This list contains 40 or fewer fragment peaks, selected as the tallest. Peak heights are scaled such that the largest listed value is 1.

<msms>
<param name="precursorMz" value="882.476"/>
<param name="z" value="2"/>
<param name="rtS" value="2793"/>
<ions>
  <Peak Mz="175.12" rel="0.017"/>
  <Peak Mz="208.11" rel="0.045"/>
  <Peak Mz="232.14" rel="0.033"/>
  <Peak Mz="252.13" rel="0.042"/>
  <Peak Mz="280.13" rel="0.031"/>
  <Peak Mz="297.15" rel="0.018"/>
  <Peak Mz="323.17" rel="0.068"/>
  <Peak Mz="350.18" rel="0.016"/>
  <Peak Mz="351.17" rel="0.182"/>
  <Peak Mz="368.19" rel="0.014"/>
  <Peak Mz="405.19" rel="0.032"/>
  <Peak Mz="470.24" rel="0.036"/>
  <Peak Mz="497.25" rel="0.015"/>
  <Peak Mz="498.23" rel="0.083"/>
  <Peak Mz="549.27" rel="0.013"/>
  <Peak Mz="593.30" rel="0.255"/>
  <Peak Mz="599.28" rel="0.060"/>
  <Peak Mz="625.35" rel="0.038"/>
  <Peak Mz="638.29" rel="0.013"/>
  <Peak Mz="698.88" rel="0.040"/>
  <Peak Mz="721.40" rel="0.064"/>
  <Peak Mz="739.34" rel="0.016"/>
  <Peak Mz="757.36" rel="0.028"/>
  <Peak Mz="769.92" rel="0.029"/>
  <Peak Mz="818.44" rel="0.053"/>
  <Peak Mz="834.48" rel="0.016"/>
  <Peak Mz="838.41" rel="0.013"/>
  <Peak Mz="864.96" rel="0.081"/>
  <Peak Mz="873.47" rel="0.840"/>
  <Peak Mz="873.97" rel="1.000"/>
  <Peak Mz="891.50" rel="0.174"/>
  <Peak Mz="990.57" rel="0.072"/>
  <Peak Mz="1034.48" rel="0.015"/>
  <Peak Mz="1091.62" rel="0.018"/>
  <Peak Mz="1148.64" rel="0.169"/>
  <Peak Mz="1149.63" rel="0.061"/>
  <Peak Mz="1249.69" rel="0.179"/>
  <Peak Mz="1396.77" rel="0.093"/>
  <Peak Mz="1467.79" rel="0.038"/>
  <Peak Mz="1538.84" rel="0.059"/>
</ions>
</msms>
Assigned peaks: y1 at 175.12, b2-H2O at 208.11, y2 at 232.14, b3-NH3 at 280.13, b3 at 297.15, b4-H2O at 350.18, b4-NH3 at 351.17, b4 at 368.19, b5-H2O at 497.25, b5-NH3 at 498.23, y5 at 593.30, b6-NH3 at 599.28, y12(2+) at 625.35, y13(2+) at 698.88, y6 at 721.40, b8-NH3 at 757.36, y15(2+) at 769.92, y16(2+) at 818.44, y7 at 834.48, precursor-H2O(2+) at 873.47, precursor-NH3(2+) at 873.97, y8 at 891.50, y9 at 990.57, y10 at 1091.62, y11 at 1148.64, y12 at 1249.69, y13 at 1396.77, y14 at 1467.79, y15 at 1538.84
Proposed peptides:
* QPAAFTGTVGLKPTYGR 99%
Modifications: none | Calculated monoisotopic mass: 1762.9366 Da | Explained intensity: 90% | Bond coverage: 14 of 16 | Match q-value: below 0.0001 | Protein match: Glutamyl-tRNA(Gln) amidotransferase subunit A (gatA, A1AZJ4) | Residues: 183-199 | Measured neutral mass: 1762.937 Da | Order taken from the database: P13-Y15

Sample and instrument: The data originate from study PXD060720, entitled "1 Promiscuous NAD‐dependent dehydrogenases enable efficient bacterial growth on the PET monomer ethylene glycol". Sample: Paracoccus denitrificans SD1. Digestion of the proteins employed trypsin. The peptide ions were fragmented by HCD; the mass spectrometer was Orbitrap Exploris 480.